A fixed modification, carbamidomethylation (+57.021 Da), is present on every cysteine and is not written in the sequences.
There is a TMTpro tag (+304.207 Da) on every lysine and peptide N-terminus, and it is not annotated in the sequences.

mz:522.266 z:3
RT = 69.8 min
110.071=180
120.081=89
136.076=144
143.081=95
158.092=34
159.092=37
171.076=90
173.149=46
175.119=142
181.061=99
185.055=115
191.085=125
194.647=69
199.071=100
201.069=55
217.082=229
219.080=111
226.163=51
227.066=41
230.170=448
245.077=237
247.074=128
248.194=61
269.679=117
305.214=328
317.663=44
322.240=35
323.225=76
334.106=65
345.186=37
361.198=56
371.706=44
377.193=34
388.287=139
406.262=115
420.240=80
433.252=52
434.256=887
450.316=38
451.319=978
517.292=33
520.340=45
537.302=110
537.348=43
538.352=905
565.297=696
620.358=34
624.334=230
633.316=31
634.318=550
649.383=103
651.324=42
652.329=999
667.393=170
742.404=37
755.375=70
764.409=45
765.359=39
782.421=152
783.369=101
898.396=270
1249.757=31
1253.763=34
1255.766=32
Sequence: EMSMDESK
Certainty: 0.99
Chemical formula: C52[13C]14H111N11[15N]4O23S2
Monoisotopic mass: 1563.7770 Da
Matched intensity: 76%
Bond coverage: 7 of 7
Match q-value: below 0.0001
From protein: Leiomodin-1 (LMOD1, P29536)
Residues: 83-90
Taxon: Homo sapiens
Neutral mass: 1563.776 Da
Residues the ladder does not order: none
Fragment ions: 652.329 -> b3 | 451.319 -> y1 | 538.352 -> y2 | 434.256 -> b1 | 565.297 -> b2 | 634.318 -> b3-H2O | 305.214 -> tag ion | 898.396 -> b5 | 245.077 -> internal DE | 624.334 -> a3 | 217.082 -> internal ES | 667.393 -> y3 | 782.421 -> y4 | 247.074 -> internal MD | 191.085 -> internal MS-CO | 269.679 -> y2(2+) | 406.262 -> a1 | 219.080 -> internal MS | 537.302 -> a2 | 649.383 -> y3-H2O | 783.369 -> b4 | 199.071 -> internal ES-H2O | 755.375 -> a4 | 334.106 -> internal SMD | 201.069 -> internal MS-H2O | 226.163 -> y1(2+) | 520.340 -> y2-H2O | 764.409 -> y4-H2O | 227.066 -> internal DE-H2O | 765.359 -> b4-H2O

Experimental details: Organism of origin: Homo sapiens. Peptides were generated by digestion with trypsin. Note that the data were acquired on Orbitrap Exploris 480 with HCD fragmentation.